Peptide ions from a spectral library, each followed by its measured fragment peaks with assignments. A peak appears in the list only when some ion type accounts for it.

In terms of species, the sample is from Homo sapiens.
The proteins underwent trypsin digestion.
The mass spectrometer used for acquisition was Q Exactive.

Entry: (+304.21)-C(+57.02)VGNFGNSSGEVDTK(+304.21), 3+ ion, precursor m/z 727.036
451.321=34.3 y1
465.248=9.8 b1
552.366=35.8 y2
564.313=10.7 b2
621.333=14.3 b3
649.384=14.4 y3-H2O
667.394=100.0 y3
735.375=47.3 b4
766.460=37.4 y4
882.445=36.9 b5
1053.509=45.3 b7
Confidence in the match: 99%